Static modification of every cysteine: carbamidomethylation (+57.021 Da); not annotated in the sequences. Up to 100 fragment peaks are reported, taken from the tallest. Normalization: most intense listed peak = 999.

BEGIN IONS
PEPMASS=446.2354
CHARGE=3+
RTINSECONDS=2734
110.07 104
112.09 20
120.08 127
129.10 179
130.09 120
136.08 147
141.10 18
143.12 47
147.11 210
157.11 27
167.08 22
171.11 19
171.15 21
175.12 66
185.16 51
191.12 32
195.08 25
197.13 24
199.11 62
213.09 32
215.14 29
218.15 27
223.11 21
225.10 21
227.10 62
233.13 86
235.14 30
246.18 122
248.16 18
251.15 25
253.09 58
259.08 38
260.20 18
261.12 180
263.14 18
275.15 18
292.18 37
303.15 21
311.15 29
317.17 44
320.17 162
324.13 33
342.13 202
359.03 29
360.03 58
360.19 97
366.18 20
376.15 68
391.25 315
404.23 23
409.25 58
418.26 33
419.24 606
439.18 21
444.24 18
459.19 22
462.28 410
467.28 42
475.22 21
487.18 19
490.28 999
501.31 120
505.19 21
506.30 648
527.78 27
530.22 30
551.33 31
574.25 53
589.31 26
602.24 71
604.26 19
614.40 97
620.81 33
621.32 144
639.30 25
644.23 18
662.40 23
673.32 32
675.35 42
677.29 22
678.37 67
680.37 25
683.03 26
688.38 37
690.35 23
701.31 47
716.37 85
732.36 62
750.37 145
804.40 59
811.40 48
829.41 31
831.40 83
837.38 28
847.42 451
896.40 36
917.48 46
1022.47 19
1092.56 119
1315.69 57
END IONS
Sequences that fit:
1. RYVAPEDPYVK 0.99
Chemical formula: C62H93N15O18
Calculated mass: 1335.6823 Da
Backbone bonds with an ion: 9 of 10
Order not shown by the fragments: R1-Y2
Ion assignments: 112.09: imm R-NH3, 129.10: y1-H2O, 130.09: y1-NH3, 136.08: imm Y, 147.11: y1, 199.11: int PE-CO, 213.09: int DP, 227.10: int PE, 233.13: int PY-CO, 235.14: int YV-CO, 246.18: y2, 261.12: int PY, 263.14: int YV, 292.18: a2, 303.15: b2-NH3, 320.17: b2, 342.13: int PED, 360.19: int PYV, 376.15: int DPY, 391.25: a3, 409.25: y3, 419.24: b3, 439.18: int PEDP, 462.28: a4, 475.22: int DPYV, 490.28: b4, 505.19: int EDPY, 506.30: y4, 602.24: int PEDPY, 621.32: y5, 688.38: a6, 701.31: int PEDPYV, 716.37: b6, 732.36: y6-H2O, 750.37: y6, 829.41: y7-H2O, 831.40: b7, 847.42: y7
Probable co-eluting peptide: VADHLNTGQWAK, charge 3, m/z 447.23; its peaks: 171.11: b2, 218.15: y2, 404.23: y3, 589.31: y5, 690.35: y6, 804.40: y7, 917.48: y8

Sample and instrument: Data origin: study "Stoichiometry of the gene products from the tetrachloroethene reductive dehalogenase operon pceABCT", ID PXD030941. Sonication lysis, ultracentrifugation into soluble and membrane fractions, RapiGest, reduction/alkylation, Trypsin/LysC digestion, C18 stage tip; nanoLC C18 150 min gradient on Orbitrap Exploris 480, DDA top10 HCD. Peptides were produced with trypsin as the protease. Which instrument? Orbitrap Exploris 480.